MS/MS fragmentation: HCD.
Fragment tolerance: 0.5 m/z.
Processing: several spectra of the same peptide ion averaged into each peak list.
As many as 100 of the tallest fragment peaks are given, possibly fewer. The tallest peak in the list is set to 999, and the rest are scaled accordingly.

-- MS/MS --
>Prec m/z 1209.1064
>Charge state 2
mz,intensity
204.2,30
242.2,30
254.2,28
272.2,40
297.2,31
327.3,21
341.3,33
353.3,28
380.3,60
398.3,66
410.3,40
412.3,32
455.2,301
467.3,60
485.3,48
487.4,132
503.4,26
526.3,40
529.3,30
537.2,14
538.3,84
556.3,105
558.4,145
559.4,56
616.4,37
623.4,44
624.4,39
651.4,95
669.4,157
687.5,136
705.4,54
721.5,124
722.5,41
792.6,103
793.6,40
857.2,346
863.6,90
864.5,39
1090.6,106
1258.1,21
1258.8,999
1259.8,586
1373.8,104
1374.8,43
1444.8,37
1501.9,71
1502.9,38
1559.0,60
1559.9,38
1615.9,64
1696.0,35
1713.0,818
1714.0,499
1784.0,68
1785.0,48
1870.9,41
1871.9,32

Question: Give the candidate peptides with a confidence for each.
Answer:
#1 LSGSTTSAPGGGADPALNAAYAAQLR: 99%

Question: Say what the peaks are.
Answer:
b4-H2O+: 327.3
y3-H2O+: 398.3
y4+: 487.4
b6-H2O+: 529.3
y5+: 558.4
y5+ isotope: 559.4
b7-H2O+: 616.4
b8-H2O+ or y13++: 687.5
b8+: 705.4
y6+: 721.5
y6+ isotope: 722.5
y7+: 792.6
y7+ isotope: 793.6
y18++: 857.2
y8+: 863.6
y8+ isotope: 864.5
y10+: 1090.6
y12+: 1258.8
y12+ isotope: 1259.8
y13+: 1373.8
y13+ isotope: 1374.8
y14+: 1444.8
y15+: 1501.9
y15+ isotope: 1502.9
y16+: 1559.0
y16+ isotope: 1559.9
y17+: 1615.9
y18-NH3+: 1696.0
y18+: 1713.0
y18+ isotope: 1714.0
y19+: 1784.0
y19+ isotope: 1785.0
y20+: 1870.9
y20+ isotope: 1871.9